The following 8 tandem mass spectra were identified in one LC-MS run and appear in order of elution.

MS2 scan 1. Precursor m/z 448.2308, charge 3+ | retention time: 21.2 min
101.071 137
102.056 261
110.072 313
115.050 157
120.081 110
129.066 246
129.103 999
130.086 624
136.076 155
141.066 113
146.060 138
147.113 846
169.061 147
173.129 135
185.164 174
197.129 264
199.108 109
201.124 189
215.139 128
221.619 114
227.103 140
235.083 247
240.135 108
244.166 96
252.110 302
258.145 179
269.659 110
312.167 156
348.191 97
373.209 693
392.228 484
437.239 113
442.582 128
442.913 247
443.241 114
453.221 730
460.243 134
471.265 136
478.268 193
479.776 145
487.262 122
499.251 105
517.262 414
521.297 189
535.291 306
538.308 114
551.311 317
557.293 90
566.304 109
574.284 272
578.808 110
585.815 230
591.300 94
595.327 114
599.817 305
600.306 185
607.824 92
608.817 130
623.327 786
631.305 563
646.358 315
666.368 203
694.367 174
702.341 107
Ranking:
1. EGGARLGAGGGSPEK - 99%
Assigned peaks: y1 147.113 | y3 373.209 | y4 460.243 | y5 517.262 | y6 574.284 | y7 631.305 | y8 702.341 | y13^2+ 578.808 | y1-H2O 129.103 | y1-NH3 130.086 | y2-H2O 258.145 | y4-H2O^2+ 221.619 | y5-H2O 499.251 | b2-H2O 169.061 | b5-H2O 453.221 | b6-H2O 566.304 | b7-H2O 623.327 | b7-H2O^2+ 312.167 | b8-H2O 694.367 | a1 102.056 | int. GA-CO 101.071 | int. GG 115.050 | int. GA 129.066 | int. PE-CO 199.108 | int. PE 227.103

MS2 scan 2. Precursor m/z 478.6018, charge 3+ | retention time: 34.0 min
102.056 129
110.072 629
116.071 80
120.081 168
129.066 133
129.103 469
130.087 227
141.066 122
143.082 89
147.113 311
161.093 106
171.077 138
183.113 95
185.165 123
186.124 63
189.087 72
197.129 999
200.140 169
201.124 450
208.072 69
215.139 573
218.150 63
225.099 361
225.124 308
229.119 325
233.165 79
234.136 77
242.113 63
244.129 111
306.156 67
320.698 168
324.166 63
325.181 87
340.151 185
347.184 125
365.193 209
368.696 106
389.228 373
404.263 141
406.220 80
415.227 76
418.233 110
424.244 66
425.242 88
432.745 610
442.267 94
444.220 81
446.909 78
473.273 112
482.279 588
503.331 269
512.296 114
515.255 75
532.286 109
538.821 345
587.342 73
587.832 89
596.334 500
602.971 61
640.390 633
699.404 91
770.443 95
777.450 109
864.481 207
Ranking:
1. ELDLVSHHVRTK - 99%
Assigned peaks: y1 147.113 | y3 404.263 | y4 503.331 | y5 640.390 | y5^2+ 320.698 | y6 777.450 | y6^2+ 389.228 | y7 864.481 | y7^2+ 432.745 | y8^2+ 482.279 | y9^2+ 538.821 | y10^2+ 596.334 | y1-H2O 129.103 | y1-NH3 130.087 | y2-NH3^2+ 116.071 | y8-H2O^2+ 473.273 | b2-H2O 225.124 | b3-H2O 340.151 | a1 102.056 | a2 215.139 | int. LD-CO 201.124 | int. SH 225.099 | int. LD 229.119 | int. VSH-H2O 306.156 | int. VSH 324.166 | immonium H 110.072

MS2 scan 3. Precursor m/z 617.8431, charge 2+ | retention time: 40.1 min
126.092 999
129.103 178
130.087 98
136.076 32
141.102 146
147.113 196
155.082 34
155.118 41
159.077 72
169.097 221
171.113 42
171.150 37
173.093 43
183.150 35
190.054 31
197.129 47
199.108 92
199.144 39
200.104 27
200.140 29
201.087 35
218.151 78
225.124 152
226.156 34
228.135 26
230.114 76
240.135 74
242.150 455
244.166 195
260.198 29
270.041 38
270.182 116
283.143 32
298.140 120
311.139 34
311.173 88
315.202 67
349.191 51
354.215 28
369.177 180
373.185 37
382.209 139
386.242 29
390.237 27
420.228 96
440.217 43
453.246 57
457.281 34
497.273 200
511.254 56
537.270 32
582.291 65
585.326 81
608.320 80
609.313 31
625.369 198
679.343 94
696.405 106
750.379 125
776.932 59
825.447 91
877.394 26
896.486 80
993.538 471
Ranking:
1. [Acetyl]-AKPAEAPAAAAPK - 98%
Assigned peaks: y1 147.113 | y2 244.166 | y3 315.202 | y4 386.242 | y5 457.281 | y7 625.369 | y8 696.405 | y9 825.447 | y10 896.486 | y11 993.538 | y11^2+ 497.273 | b2 242.150 | y1-H2O 129.103 | y1-NH3 130.087 | y2-H2O 226.156 | b2-NH3 225.124 | int. APA 240.135 | int. PAE 298.140 | int. APAA 311.173 | int. PAEA 369.177 | int. PAAAA 382.209 | int. PAEAPA 537.270

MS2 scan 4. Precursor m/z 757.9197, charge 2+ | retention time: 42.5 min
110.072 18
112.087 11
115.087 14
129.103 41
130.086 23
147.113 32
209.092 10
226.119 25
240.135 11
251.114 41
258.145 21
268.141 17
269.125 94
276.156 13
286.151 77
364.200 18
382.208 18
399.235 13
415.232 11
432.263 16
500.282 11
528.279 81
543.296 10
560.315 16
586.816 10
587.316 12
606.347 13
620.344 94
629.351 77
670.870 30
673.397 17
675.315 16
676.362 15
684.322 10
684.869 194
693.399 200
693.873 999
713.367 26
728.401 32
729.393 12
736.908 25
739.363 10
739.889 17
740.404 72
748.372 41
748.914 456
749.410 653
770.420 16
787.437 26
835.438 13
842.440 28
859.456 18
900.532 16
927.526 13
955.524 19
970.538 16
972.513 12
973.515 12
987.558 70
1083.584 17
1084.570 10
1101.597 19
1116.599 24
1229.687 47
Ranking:
1. ERLESLNIQREK - 99%
Assigned peaks: y1 147.113 | y2 276.156 | y3 432.263 | y4 560.315 | y5 673.397 | y6 787.437 | y7 900.532 | y8 987.558 | y9 1116.599 | y10 1229.687 | y11^2+ 693.399 | b2 286.151 | b3 399.235 | b4 528.279 | b6 728.401 | b7 842.440 | b8 955.524 | b9 1083.584 | b10^2+ 620.344 | b11^2+ 684.869 | y1-H2O 129.103 | y1-NH3 130.086 | y2-H2O 258.145 | y3-NH3 415.232 | y4-NH3 543.296 | y6-NH3 770.420 | y8-NH3 970.538 | y10-H2O^2+ 606.347 | b2-H2O 268.141 | b2-NH3 269.125 | b3-NH3 382.208 | b11-NH3^2+ 676.362 | a4 500.282 | a8 927.526 | parent-H2O^2+ 748.914 | parent-NH3^2+ 749.410 | immonium R-NH3 112.087

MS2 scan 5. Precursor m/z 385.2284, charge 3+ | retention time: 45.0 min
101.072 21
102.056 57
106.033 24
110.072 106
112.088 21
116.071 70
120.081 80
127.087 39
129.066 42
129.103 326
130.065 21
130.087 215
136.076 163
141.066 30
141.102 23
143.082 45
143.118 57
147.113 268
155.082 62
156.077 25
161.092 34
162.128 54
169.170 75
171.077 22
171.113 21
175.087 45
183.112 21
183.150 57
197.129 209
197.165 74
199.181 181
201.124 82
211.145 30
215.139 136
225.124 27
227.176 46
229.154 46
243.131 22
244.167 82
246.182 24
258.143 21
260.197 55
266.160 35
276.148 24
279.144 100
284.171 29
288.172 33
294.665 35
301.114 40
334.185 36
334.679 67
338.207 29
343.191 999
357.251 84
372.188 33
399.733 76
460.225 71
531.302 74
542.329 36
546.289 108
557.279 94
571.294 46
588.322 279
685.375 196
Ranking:
1. ELLLPGNNRK - 99%
Assigned peaks: y1 147.113 | y4 531.302 | y5 588.322 | y5^2+ 294.665 | y6 685.375 | y6^2+ 343.191 | y7^2+ 399.733 | y1-H2O 129.103 | y1-NH3 130.087 | y5-NH3 571.294 | y6-NH3^2+ 334.679 | b2-H2O 225.124 | b3-H2O 338.207 | a1 102.056 | a2 215.139 | int. PG-CO 127.087 | int. PG 155.082 | int. LP-CO 183.150 | int. LL-CO 199.181 | int. LP 211.145 | int. LL 227.176 | immonium R-NH3 112.088

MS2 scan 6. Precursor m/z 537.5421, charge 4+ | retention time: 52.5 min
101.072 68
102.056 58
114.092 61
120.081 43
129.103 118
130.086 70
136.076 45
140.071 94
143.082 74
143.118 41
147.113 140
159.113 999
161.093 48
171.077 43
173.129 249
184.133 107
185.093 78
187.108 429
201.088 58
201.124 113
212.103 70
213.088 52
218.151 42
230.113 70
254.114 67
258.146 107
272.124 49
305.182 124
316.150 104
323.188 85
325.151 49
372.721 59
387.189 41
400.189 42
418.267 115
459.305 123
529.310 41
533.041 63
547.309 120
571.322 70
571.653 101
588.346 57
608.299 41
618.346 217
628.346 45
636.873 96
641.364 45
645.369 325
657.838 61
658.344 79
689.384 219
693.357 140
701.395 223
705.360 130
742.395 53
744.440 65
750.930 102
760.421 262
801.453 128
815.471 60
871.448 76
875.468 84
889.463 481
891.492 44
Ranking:
1. QTSTQTVETRTVAVGEGRVK - 99%
Assigned peaks: y1 147.113 | y4 459.305 | y5 588.346 | y6 645.369 | y6^2+ 323.188 | y7 744.440 | y7^2+ 372.721 | y8 815.471 | y12^2+ 636.873 | y13^2+ 701.395 | y14^2+ 750.930 | y15^2+ 801.453 | b2 230.113 | y1-H2O 129.103 | y1-NH3 130.086 | y5-NH3 571.322 | y6-NH3 628.346 | b2-H2O 212.103 | b2-NH3 213.088 | b11-H2O^2+ 608.299 | b12-H2O^2+ 657.838 | b13-H2O^2+ 693.357 | a1 101.072 | parent-H2O^4+ 533.041 | immonium E 102.056 | b12-H2O^2+ iso1 658.344

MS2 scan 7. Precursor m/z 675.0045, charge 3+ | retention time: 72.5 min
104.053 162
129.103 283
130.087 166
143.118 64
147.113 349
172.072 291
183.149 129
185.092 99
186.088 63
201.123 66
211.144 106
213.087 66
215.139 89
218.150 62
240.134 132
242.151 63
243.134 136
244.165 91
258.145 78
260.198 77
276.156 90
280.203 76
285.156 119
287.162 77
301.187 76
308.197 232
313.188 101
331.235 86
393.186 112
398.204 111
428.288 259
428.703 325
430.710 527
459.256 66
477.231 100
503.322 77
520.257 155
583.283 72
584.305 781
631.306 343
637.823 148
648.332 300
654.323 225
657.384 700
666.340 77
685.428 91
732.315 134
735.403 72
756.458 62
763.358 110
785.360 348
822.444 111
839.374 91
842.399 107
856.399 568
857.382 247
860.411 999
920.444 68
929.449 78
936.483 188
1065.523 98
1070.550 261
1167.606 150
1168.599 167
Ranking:
1. APGVQGQM[Oxidation]APPLPDSEREK - 90%
Assigned peaks: y1 147.113 | y2 276.156 | y5 648.332 | y6 763.358 | y7 860.411 | y7^2+ 430.710 | y9 1070.550 | y10 1167.606 | y10^2+ 584.305 | b8 785.360 | b9 856.399 | y1-H2O 129.103 | y1-NH3 130.087 | y2-H2O 258.145 | y5-NH3 631.306 | y7-H2O 842.399 | b9-NH3 839.374 | int. PL-CO 183.149 | int. PD-CO 185.092 | int. QG 186.088 | int. PL 211.144 | int. PD 213.087 | int. PPL 308.197 | immonium M 104.053
Looks chimeric with: GNLENSTMTAAIK, 2+, precursor 675.34. Ions: b2 172.072 | y2 260.198 | b3 285.156 | y3 331.235 | y5 503.322 | y7 735.403 | y8 822.444 | y9 936.483 | y10 1065.523

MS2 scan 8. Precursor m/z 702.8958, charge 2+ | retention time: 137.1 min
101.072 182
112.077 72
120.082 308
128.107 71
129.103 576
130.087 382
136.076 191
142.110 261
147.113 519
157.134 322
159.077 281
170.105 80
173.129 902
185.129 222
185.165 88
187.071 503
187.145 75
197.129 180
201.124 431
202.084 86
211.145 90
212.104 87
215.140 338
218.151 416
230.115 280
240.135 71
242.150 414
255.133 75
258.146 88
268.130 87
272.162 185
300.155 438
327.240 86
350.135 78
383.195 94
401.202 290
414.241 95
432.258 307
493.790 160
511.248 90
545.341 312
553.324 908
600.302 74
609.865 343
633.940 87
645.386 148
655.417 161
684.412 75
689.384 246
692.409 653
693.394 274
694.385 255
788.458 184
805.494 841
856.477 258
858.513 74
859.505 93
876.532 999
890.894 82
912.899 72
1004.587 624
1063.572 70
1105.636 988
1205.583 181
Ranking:
1. DAITQALFLREK - 99%
Assigned peaks: y1 147.113 | y3 432.258 | y4 545.341 | y5 692.409 | y6 805.494 | y7 876.532 | y8 1004.587 | y9 1105.636 | y9^2+ 553.324 | y10^2+ 609.865 | y11^2+ 645.386 | b2 187.071 | b3 300.155 | b4 401.202 | b6 600.302 | y1-H2O 129.103 | y1-NH3 130.087 | y2-H2O 258.146 | y3-H2O 414.241 | y7-H2O 858.513 | y7-NH3 859.505 | y8-H2O^2+ 493.790 | b4-H2O 383.195 | b5-H2O 511.248 | a2 159.077 | a3 272.162 | parent-NH3^2+ 694.385 | int. AI-CO 157.134 | int. AI 185.129 | int. IT-CO 187.145 | int. IT-H2O 197.129 | int. TQ-H2O 212.104 | int. IT 215.140 | int. TQ 230.115 | immonium Q 101.072 | immonium F 120.082

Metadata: Origin (species): Homo sapiens. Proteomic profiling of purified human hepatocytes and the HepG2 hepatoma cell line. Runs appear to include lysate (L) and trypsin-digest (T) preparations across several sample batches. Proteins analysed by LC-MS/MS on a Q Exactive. The sample: method: Q Exactive, LC-MS/MS. Cleaved with trypsin. Tandem mass spectra were obtained by HCD.